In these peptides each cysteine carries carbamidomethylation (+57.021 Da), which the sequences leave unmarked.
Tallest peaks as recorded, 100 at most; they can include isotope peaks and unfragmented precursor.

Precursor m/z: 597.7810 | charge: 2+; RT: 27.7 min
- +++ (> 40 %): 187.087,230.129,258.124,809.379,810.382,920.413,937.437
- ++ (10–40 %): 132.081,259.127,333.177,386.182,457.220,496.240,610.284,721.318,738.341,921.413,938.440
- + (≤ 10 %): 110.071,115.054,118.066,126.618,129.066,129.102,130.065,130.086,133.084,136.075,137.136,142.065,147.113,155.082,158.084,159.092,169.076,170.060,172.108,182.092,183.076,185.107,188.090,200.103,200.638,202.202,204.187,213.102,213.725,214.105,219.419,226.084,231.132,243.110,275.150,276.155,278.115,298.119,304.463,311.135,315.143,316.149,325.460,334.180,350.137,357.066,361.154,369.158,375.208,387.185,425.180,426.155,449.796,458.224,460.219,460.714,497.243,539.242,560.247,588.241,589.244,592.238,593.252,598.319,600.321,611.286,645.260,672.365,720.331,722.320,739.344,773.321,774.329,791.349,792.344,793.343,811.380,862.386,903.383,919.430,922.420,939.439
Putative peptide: AWQAQNYGEK (prob. 99%)
Modifications: none
Intensity explained: 80%
Bond coverage: 8 of 9
From protein: Outer dynein arm-docking complex subunit 4 (ODAD4, Q96NG3)
Position in protein: 413-422
Protein's organism: Homo sapiens
Observed mass: 1193.547 Da
Residues whose order the peaks leave open: A1-W2
Fragment matches: 147.113 (y1) | 276.155 (y2) | 333.177 (y3) | 496.240 (y4) | 610.284 (y5) | 738.341 (y6) | 809.379 (y7) | 937.437 (y8) | 258.124 (b2) | 386.182 (b3) | 457.220 (b4) | 862.386 (b7) | 129.102 (y1-H2O) | 130.086 (y1-NH3) | 593.252 (y5-NH3) | 720.331 (y6-H2O) | 721.318 (y6-NH3) | 919.430 (y8-H2O) | 920.413 (y8-NH3) | 460.219 (y8-H2O++) | 460.714 (y8-NH3++) | 369.158 (b3-NH3) | 230.129 (a2) | 172.108 (internal QA-CO) | 200.103 (internal QA) | 243.110 (internal QN) | 278.115 (internal NY) | 315.143 (internal WQ) | 350.137 (internal YGE) | 136.075 (immonium Y) | 159.092 (immonium W) | 231.132 (a2 isotope) | 259.127 (b2 isotope) | 316.149 (internal WQ isotope) | 334.180 (y3 isotope) | 387.185 (b3 isotope) | 458.224 (b4 isotope) | 497.243 (y4 isotope) | 611.286 (y5 isotope) | 722.320 (y6-NH3 isotope) | 739.344 (y6 isotope) | 810.382 (y7 isotope) | 811.380 (y7 2nd isotope) | 921.413 (y8-NH3 isotope) | 922.420 (y8-NH3 2nd isotope) | 938.440 (y8 isotope) | 939.439 (y8 2nd isotope)

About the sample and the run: The analysed material came from Homo sapiens. Peptides were fragmented with HCD.